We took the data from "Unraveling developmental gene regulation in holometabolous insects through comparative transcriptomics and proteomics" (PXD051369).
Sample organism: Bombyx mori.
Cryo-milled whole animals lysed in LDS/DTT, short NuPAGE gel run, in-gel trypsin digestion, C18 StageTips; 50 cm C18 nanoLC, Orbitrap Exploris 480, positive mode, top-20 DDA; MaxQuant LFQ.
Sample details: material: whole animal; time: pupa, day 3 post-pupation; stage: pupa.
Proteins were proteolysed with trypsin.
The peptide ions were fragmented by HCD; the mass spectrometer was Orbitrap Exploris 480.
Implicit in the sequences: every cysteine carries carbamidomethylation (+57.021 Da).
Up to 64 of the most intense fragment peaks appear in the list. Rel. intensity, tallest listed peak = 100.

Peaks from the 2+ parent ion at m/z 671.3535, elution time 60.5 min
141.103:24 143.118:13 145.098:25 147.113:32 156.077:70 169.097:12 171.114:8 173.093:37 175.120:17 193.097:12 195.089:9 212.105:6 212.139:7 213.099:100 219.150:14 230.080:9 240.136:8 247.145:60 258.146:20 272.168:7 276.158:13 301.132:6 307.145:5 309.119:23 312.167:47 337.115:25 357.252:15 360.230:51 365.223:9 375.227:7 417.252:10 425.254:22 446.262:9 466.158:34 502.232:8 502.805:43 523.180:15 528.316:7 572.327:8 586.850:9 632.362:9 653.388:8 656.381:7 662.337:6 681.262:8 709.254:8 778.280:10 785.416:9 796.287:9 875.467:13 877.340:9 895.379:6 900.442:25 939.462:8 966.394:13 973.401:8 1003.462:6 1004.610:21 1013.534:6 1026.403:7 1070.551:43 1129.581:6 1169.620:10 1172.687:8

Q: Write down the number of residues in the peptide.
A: It has 13 residues.

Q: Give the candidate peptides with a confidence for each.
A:
1. TAVGLDEQGNPLK: 0.99

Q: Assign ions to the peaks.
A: a2 = 145.098, y1 = 147.113, b2 = 173.093, y3 = 357.252, y5 = 528.316, y6 = 656.381, y7 = 785.416, y8 = 900.442, y9 = 1013.534, y10 = 1070.551, y11 = 1169.620

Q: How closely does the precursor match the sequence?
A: The expected m/z is 671.3541, making the error -0.9 ppm.